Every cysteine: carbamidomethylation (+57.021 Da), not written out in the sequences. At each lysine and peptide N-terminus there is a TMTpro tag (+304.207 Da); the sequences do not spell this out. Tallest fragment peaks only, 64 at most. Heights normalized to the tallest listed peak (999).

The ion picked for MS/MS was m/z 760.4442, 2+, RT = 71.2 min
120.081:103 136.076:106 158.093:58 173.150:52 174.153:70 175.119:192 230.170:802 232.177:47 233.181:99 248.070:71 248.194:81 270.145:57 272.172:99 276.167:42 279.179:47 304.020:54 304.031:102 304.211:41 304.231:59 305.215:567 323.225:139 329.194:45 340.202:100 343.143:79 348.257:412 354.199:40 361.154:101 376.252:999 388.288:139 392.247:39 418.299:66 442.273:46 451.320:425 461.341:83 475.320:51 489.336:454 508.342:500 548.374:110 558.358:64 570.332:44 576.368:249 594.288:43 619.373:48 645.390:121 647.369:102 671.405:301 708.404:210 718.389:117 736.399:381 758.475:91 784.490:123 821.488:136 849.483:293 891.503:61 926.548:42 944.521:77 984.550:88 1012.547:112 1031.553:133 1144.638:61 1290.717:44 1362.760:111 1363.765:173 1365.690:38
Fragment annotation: 376.252 b(1) | 305.215 tag ion | 508.342 y(2) | 489.336 b(2) | 451.320 y(1) | 348.257 a(1) | 736.399 b(4) | 671.405 y(3) | 849.483 b(5) | 576.368 b(3) | 708.404 a(4) | 821.488 a(5) | 1031.553 y(6) | 784.490 y(4) | 718.389 b(4)-H2O | 1012.547 b(6) | 548.374 a(3) | 136.076 Y immonium | 361.154 internal LSC | 984.550 a(6) | 461.341 a(2) | 343.143 internal LSC-H2O | 944.521 y(5) | 248.070 internal SC | 558.358 b(3)-H2O | 1144.638 y(7)
Likeliest peptide: ALSCLYGK
P(correct): 0.99
Formula: C56[13C]14H116N12[15N]4O18S
Calculated mass: 1518.8725 Da
Intensity explained: 64%
Backbone bonds with an ion: 7 of 7
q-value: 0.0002
Observed mass: 1518.874 Da
Order not fixed by the main ion series: none

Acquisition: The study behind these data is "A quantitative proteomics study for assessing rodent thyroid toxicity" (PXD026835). The sample was prepared from Rattus norvegicus. Sample conditions: strain: Wistar (RjHan:WI), male; material: liver; fraction: 1. The peptides result from digestion with trypsin. Setup: Q Exactive HF, HCD.